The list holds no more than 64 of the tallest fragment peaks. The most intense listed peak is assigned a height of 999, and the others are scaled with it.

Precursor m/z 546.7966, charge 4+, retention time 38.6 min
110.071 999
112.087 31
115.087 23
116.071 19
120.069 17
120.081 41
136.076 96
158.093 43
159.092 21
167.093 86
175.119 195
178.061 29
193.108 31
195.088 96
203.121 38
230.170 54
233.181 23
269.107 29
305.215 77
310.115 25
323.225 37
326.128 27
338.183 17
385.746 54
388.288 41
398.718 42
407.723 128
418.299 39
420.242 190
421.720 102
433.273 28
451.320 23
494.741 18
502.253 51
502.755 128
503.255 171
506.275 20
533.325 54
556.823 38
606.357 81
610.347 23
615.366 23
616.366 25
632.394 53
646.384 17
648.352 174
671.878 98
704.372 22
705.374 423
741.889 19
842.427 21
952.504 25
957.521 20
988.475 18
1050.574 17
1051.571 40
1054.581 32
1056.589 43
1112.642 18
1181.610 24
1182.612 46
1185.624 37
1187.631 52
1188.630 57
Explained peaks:
- immonium H, 110.071
- immonium R-NH3, 112.087
- immonium Y, 136.076
- y1-NH3, 158.093
- internal GH-CO, 167.093
- y1, 175.119
- internal GH, 195.088
- internal HM, 269.107
- intact tag, 305.215
- internal DGH, 310.115
- internal GHM, 326.128
- y2, 338.183
- y3 2+, 385.746
- b1, 420.242
- b5 2+, 421.720
- b2, 533.325
- y6 2+, 556.823
- y7 2+, 606.357
- b3, 648.352
- y8 2+, 671.878
- b4, 705.374
- b5, 842.427
- y6, 1112.642
Proposed sequence: [+304.2071]-DIDGHMVNLDK[+304.2071]YR (confidence 0.99)
PTMs: a TMTpro tag on the N-terminus and a TMTpro tag on K11
Mass error: -3.7 ppm
Bond coverage: 10 of 12
Protein match: Phospholipid hydroperoxide glutathione peroxidase GPX4 (GPX4, P36969)
Organism: Homo sapiens
Observed mass: 2183.157 Da
Residues whose order the peaks leave open: N8-D10

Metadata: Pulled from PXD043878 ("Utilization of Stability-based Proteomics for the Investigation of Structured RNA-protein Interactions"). The sample material stems from Homo sapiens. Sample conditions: strain: LNCaP; material: nuclear lysate. The proteins had been digested by trypsin. How were the spectra acquired? On Orbitrap Exploris 480, using HCD.